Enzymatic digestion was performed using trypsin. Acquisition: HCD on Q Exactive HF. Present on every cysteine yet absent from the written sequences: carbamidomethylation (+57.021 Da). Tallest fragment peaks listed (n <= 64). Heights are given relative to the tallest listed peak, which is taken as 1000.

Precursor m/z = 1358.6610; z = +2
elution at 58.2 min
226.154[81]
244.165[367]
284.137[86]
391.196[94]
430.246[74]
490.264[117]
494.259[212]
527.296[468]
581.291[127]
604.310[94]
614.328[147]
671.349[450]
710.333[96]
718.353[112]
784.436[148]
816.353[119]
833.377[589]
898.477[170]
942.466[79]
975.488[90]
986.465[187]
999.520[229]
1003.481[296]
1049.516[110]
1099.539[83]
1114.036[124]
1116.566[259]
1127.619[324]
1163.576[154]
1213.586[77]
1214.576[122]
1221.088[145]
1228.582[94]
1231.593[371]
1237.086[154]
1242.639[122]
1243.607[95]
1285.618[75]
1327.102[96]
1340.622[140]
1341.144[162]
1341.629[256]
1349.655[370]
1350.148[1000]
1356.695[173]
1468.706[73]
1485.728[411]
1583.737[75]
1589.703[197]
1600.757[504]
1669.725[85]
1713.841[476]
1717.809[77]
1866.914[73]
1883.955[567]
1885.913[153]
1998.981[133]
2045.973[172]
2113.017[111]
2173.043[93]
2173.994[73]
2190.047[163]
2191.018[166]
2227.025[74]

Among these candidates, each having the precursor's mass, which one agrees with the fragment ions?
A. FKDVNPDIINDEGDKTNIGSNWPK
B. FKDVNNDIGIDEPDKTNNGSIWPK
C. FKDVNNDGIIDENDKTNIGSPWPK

The answer is FKDVNNDGIIDENDKTNIGSPWPK, option C. b and y ions that find a matching peak: 13 for A, 25 for B and 36 for C.

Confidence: secure, 99%
Peak labels: 1350.15 parent-NH3++ | 833.38 b7 | 1883.96 y17 | 1600.76 y14 | 1713.84 y15 | 527.30 y4 | 671.35 y6 | 1485.73 y13 | 1231.59 b11 | 1349.66 parent-H2O++ | 244.17 y2 | 1127.62 y10 | 1003.48 b9 | 1116.57 b10 | 999.52 y9 | 1589.70 b14 | 986.47 b9-NH3 | 1356.70 y12 | 2045.97 b18 | 898.48 y8 | 2190.05 b20 | 1237.09 b22++ | 1163.58 y21++ | 784.44 y7 | 614.33 y5 | 1221.09 y22++ | 1998.98 y18 | 1114.04 y20++ | 1214.58 b11-NH3 | 1242.64 y11 | 816.35 b7-NH3 | 490.26 b4 | 718.35 b6 | 2113.02 y19 | 1228.58 b22-NH3++ | 391.20 b3 | 604.31 b5 | 975.49 a9 | 284.14 internal PW | 1099.54 b10-NH3 | 226.15 y2-H2O | 942.47 y17++ | 1717.81 b15 | 1213.59 b11-H2O | 1583.74 y14-NH3 | 1285.62 b23++ | 430.25 y3 | 2227.03 y20 | 1468.71 y13-NH3 | 1866.91 y17-NH3